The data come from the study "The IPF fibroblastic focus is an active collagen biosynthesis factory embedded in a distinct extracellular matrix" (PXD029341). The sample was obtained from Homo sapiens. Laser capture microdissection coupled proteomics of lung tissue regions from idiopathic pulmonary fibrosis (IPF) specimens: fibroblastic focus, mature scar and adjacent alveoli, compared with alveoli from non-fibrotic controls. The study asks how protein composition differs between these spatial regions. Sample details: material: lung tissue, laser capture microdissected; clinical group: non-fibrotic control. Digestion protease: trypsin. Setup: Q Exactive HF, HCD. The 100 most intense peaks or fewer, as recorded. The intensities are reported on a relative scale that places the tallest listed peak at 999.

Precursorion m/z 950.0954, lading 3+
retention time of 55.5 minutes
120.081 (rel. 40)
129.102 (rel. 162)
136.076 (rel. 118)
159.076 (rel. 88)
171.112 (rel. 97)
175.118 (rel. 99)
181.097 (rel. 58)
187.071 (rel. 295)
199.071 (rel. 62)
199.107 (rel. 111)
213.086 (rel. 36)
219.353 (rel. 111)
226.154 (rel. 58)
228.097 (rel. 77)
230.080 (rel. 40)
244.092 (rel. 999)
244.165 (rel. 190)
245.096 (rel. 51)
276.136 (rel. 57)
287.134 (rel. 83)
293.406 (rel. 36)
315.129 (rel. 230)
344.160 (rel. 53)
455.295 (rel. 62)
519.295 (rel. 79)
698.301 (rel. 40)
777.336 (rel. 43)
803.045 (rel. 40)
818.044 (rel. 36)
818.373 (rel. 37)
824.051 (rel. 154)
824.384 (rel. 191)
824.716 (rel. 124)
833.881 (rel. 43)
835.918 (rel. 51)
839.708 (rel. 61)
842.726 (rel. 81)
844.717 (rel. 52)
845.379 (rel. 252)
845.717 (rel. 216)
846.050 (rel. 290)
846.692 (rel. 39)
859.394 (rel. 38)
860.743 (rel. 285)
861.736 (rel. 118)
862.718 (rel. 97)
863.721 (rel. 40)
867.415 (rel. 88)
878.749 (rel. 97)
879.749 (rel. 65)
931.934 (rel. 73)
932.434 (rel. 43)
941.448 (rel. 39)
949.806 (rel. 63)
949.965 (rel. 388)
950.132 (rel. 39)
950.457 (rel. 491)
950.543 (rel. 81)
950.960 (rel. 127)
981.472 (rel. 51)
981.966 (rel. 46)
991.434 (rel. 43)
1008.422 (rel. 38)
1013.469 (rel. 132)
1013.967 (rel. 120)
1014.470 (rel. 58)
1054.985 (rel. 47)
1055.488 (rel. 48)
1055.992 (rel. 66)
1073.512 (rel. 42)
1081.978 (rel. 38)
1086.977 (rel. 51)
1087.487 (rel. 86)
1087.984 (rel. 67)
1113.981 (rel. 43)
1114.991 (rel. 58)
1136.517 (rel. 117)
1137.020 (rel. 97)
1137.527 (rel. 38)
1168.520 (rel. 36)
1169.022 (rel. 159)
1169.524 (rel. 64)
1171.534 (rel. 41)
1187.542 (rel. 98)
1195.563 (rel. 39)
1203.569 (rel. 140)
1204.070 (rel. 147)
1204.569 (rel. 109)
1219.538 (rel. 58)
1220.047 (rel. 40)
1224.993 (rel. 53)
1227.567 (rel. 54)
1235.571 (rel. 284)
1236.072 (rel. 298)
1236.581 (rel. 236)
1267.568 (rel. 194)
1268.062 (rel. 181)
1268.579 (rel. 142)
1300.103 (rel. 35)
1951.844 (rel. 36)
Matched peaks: 244.092 -> b3+, 1236.072 -> y20-CH4SO++ isotope, 187.071 -> b2+, 1235.571 -> y20-CH4SO++, 1236.581 -> y20-CH4SO++ 2nd isotope, 315.129 -> b4+, 1267.568 -> y20++, 244.165 -> y2+, 1268.062 -> y20++ isotope, 129.102 -> y1-H2O+, 1013.469 -> y16++, 1013.967 -> y16++ isotope, 136.076 -> imm(Y), 1136.517 -> y18-CH4SO++, 1137.020 -> y18-CH4SO++ isotope, 159.076 -> a2+, 867.415 -> y14++, 1087.487 -> y17++ isotope, 287.134 -> a4+, 519.295 -> y4+, 931.934 -> y15++, 1087.984 -> y17++ 2nd isotope, 1055.992 -> y17-CH4SO++ 2nd isotope, 455.295 -> y4-CH4SO+, 226.154 -> y2-H2O+, 1014.470 -> y16++ 2nd isotope, 1086.977 -> y17++, 981.472 -> y16-CH4SO++, 245.096 -> b3+ isotope, 1055.488 -> y17-CH4SO++ isotope, 1054.985 -> y17-CH4SO++, 981.966 -> y16-CH4SO++ isotope, 932.434 -> y15++ isotope, 120.081 -> imm(F), 1137.527 -> y18-CH4SO++ 2nd isotope, 1168.520 -> y18++
Likeliest peptide: DAGAPTYM[Oxidation]YEFQYRPSFSSDM[Oxidation]KPK
Estimated probability: 90%
Calculated monoisotopic mass: 2847.2520 Da
Share of listed intensity explained: 45%
Cleavages seen: 10 of 23
From protein: Liver carboxylesterase 1 (CES1, P23141)
Location: 439-462
Protein's organism: Homo sapiens
Measured neutral mass: 2847.264 Da